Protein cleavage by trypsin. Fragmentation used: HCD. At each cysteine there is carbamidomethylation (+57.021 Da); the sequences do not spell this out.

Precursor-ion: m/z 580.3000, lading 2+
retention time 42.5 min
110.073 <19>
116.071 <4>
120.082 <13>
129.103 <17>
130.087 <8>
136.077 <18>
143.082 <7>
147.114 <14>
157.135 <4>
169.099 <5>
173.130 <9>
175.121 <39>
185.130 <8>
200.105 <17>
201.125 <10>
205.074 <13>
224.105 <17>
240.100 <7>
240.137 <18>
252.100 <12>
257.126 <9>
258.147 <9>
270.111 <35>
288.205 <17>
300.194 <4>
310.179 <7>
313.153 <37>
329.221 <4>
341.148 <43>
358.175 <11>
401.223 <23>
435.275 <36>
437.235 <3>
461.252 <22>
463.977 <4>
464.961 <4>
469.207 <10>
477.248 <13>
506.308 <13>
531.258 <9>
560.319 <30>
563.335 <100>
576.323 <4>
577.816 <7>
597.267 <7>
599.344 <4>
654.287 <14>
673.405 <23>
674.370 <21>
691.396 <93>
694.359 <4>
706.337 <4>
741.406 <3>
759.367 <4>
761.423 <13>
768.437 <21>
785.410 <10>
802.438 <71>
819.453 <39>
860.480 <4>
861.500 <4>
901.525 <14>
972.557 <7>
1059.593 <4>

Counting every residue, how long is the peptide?
11 residues.

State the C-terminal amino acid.
Arginine, i.e. R.

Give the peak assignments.
563.335 [y5] | 691.396 [y6] | 341.148 [b4] | 175.121 [y1] | 819.453 [y7] | 313.153 [a4] | 435.275 [y3] | 270.111 [b3] | 674.370 [y6-NH3] | 288.205 [y2] | 200.105 [int. AQ] | 654.287 [b7] | 506.308 [y4] | 120.082 [imm. F] | 252.100 [b3-H2O] | 358.175 [int. SAAQ] | 469.207 [b5] | 257.126 [int. QQ] | 597.267 [b6] | 143.082 [int. AA] | 437.235 [y8-NH3++]

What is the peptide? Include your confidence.
[Gln->pyro-Glu]-QSAAQQGAFLR - 99%

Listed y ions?
y1, y2, y3, y4, y5, y6 and y7.

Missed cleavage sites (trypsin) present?
It has none.

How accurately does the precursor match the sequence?
Calculated m/z 580.2964 implies an error of +6.3 ppm.